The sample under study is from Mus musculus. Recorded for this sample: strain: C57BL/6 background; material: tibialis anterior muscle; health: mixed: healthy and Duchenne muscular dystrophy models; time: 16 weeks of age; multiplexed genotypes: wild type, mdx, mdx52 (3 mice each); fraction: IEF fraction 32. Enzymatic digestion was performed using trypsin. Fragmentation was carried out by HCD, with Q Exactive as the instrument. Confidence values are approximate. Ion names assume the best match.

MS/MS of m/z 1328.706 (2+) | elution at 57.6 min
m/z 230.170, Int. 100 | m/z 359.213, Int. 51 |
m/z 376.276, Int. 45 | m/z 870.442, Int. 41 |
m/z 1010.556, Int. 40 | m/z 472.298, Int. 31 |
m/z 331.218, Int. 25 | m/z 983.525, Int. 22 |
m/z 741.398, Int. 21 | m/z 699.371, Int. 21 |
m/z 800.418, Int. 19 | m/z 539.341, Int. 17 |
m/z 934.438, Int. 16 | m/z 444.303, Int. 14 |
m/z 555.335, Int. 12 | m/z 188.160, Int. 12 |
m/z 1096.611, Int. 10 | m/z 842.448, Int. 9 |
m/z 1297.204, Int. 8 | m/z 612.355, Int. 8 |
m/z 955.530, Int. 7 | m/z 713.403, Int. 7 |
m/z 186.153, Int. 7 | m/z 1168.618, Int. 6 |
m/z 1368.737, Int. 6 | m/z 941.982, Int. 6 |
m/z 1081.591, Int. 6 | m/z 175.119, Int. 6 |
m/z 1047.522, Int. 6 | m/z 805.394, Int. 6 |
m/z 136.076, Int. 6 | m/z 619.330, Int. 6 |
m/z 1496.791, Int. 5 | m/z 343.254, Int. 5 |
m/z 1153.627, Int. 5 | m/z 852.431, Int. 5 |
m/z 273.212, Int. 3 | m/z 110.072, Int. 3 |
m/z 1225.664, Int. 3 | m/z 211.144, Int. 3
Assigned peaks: 376.276 y_1 +K[+229.1629], 539.341 y_2 +Y, 699.371 y_3 +C[+57.0215], 800.418 y_4 +T, 1010.556 y_6 +PL, 1081.591 y_7 +A, 1168.618 y_8 +S, 1368.737 y_10 +SL, 1496.791 y_12 +GA, 359.213 b_1 +[+229.1629]-E, 472.298 b_2 +L, 619.330 b_3 +M[+15.9949], 805.394 b_5 +GE, 934.438 b_6 +E, 1047.522 b_7 +I, 555.335 b_3-CH4SO, 612.355 b_4-CH4SO, 741.398 b_5-CH4SO, 870.442 b_6-CH4SO, 983.525 b_7-CH4SO, 1096.611 b_8-CH4SO, 1153.627 b_9-CH4SO, 331.218 a_1, 444.303 a_2, 211.144 internal PL, 136.076 imm(Y), 230.170 whole tag
Proposed sequence: [+229.1629]-ELM[+15.9949]GEEILGASLSAPLTC[+57.0215]YK[+229.1629]
Match probability: 0.99
PTMs: a TMT 6/10/11-plex tag on the N-terminus, oxidation on M3, carbamidomethylation on C18 and a TMT 6/10/11-plex tag on K20
Chemical formula: C111[13C]8H196N24[15N]2O37S2
Calculated mass: 2655.3905 Da
Cleavages seen: 15 of 19
Protein match: Leucine--tRNA ligase, cytoplasmic (Lars1, Q8BMJ2)
Position in protein: 353-372
Species: Mus musculus
Observed mass: 2655.397 Da
Residues whose order the peaks leave open: G4-E5, G9-A10, S11-L12, P15-L16